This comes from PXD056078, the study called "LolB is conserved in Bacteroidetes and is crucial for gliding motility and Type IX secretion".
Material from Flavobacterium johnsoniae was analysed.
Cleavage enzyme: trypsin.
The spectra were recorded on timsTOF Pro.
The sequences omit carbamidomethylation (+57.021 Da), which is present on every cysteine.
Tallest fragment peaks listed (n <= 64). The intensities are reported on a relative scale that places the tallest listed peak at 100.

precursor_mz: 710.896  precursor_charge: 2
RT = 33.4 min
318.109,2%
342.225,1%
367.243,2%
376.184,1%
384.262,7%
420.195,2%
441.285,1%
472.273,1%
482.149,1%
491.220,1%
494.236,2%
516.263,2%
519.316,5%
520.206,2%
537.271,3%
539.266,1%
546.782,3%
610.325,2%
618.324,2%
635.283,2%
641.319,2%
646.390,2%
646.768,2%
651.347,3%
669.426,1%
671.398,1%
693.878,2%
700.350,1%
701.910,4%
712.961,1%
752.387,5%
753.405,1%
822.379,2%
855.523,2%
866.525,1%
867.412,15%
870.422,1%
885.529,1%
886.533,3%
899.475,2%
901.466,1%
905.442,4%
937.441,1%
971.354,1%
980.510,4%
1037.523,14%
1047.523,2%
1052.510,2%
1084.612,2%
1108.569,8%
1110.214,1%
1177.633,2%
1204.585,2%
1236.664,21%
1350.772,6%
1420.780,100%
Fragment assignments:
b4: 384.26
y3-NH3: 420.20
b5: 441.29
y11-NH3(2+): 610.33
y5: 651.35
y6: 752.39
b8-NH3: 753.41
y7: 867.41
y8: 980.51
y9: 1037.52
y10: 1108.57
y11: 1236.66
prec: 1420.78
Rank 1: ALKAGIDTITFDR 99%
Calculated mass: 1419.7722 Da
Intensity explained: 68%
Bond coverage: 7 of 12
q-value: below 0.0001
Protein match: Large ribosomal subunit protein uL18 (rplR, A0A1J7CP06)
Taxon: Flavobacterium johnsoniae
Observed mass: 1419.777 Da
Order not fixed by the main ion series: A1-L2, I9-R13